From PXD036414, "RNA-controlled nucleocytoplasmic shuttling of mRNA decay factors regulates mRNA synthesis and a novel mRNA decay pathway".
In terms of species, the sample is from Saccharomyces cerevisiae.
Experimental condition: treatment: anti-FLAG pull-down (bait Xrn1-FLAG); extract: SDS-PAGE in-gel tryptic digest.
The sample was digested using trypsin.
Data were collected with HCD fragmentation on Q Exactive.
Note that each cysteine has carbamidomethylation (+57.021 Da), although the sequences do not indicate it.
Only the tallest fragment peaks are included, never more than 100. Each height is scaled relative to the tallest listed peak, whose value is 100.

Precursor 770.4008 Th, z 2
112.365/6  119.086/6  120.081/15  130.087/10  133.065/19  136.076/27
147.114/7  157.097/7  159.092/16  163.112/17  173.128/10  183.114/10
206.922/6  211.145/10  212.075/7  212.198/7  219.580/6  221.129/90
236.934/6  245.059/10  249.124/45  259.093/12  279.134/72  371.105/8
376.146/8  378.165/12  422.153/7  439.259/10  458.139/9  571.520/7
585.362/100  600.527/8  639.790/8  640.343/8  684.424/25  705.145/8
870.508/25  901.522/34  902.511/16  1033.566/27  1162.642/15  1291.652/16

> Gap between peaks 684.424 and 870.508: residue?
It works out to 186.084, which fits tryptophan (W) (residue mass 186.079).

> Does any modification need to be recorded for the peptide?
No, none to report.

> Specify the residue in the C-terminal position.
Lysine (K).

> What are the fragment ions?
ion	m/z
y1	147.114
y5	585.362
y6	684.424
y7	870.508
y8	1033.566
y10	1291.652
b2	249.124
b3	378.165
y1-17	130.087
a2	221.129
PL internal	211.145
EE internal	259.093
EEY internal	422.153
imm(F)	120.081
imm(Y)	136.076
imm(W)	159.092

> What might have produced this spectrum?
TFEEYWVPLLDK
Reliability: 0.90

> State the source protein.
CCR4-Not complex 3'-5'-exoribonuclease subunit Ccr4 (CCR4, P31384), residues 561 to 572.

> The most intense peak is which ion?
The peak at m/z 585.362 belongs to y5, i.e. the last 5 residues (PLLDK), charge 1+.

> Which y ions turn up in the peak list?
y1, y5, y6, y7, y8 and y10.

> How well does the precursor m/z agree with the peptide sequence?
The computed m/z is 770.3901; the error is therefore +13.9 ppm.